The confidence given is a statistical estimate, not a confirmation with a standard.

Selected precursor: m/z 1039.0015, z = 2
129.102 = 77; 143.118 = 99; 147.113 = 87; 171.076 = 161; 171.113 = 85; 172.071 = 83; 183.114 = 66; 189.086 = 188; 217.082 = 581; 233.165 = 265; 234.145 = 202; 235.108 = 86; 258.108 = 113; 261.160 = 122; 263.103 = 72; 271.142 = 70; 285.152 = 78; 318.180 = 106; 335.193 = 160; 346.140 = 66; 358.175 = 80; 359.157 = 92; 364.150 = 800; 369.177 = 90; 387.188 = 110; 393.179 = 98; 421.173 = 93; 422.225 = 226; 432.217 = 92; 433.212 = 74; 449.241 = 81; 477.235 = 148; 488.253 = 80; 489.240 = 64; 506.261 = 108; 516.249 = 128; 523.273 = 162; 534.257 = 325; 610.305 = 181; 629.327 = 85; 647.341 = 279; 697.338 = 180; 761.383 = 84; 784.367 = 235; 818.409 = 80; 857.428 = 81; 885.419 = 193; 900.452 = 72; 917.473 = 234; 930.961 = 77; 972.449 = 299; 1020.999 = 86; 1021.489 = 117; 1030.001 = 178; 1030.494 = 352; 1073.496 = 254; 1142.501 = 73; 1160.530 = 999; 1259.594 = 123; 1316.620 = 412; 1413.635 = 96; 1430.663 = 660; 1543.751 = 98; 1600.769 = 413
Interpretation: TDFIGINGVSTSTSSSTSTSK
P(correct): 99%
Not ruled out: nothing close
Formula: C85H141N23O37 | Explained intensity: 88% | Bonds covered: 19 of 20 | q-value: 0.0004 | Source protein: Nuclear pore complex protein DDB_G0274915 (DDB_G0274915, Q555D2) | Position in protein: 649-669 | Organism: Dictyostelium discoideum | Measured neutral mass: 2075.988 Da
Peak assignments:
129.102 = 77 = y(1)-H2O; 143.118 = 99 = int IG-CO; 147.113 = 87 = y(1); 171.076 = 161 = none; 171.113 = 85 = int IG; 172.071 = 83 = int NG; 183.114 = 66 = none; 189.086 = 188 = a(2); 217.082 = 581 = b(2); 233.165 = 265 = int FI-CO; 234.145 = 202 = y(2); 235.108 = 86 = int DF-CO; 258.108 = 113 = none; 261.160 = 122 = int FI; 263.103 = 72 = int DF; 271.142 = 70 = int NGV; 285.152 = 78 = none; 318.180 = 106 = int FIG; 335.193 = 160 = y(3); 346.140 = 66 = b(3)-H2O; 358.175 = 80 = int NGVS; 359.157 = 92 = none; 364.150 = 800 = b(3); 369.177 = 90 = none; 387.188 = 110 = none; 393.179 = 98 = none; 421.173 = 93 = none; 422.225 = 226 = y(4); 432.217 = 92 = none; 433.212 = 74 = int DFIG; 449.241 = 81 = a(4); 477.235 = 148 = b(4); 488.253 = 80 = none; 489.240 = 64 = none; 506.261 = 108 = a(5); 516.249 = 128 = b(5)-H2O; 523.273 = 162 = y(5); 534.257 = 325 = b(5); 610.305 = 181 = y(6); 629.327 = 85 = b(6)-H2O; 647.341 = 279 = b(6); 697.338 = 180 = y(7); 761.383 = 84 = b(7); 784.367 = 235 = y(8); 818.409 = 80 = b(8); 857.428 = 81 = y(18)²⁺; 885.419 = 193 = y(9); 900.452 = 72 = b(9)-NH3; 917.473 = 234 = b(9); 930.961 = 77 = y(19)²⁺; 972.449 = 299 = y(10); 1020.999 = 86 = none; 1021.489 = 117 = none; 1030.001 = 178 = p-H2O²⁺; 1030.494 = 352 = p-NH3²⁺; 1073.496 = 254 = y(11); 1142.501 = 73 = none; 1160.530 = 999 = y(12); 1259.594 = 123 = y(13); 1316.620 = 412 = y(14); 1413.635 = 96 = y(15)-NH3; 1430.663 = 660 = y(15); 1543.751 = 98 = y(16); 1600.769 = 413 = y(17)

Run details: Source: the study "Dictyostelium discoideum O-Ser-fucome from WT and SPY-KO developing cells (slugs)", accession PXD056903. Biological source: Dictyostelium discoideum. Anti-FOS antibody bead immunoprecipitation from CHAPS lysate, elution with methylfucoside in urea, reduction, alkylation, LysC/trypsin digestion, C18 cleanup; nanoLC 75 min gradient, Q Exactive Plus, stepped HCD, top 20. Sample conditions: strain: AX3; genotype: wild type; treatment: immunoprecipitation with anti-O-Ser-fucose antibody; extract: anti-FOS immunoprecipitate. Enzymatic digestion was performed using trypsin. Instrument and fragmentation method: Q Exactive Plus, HCD.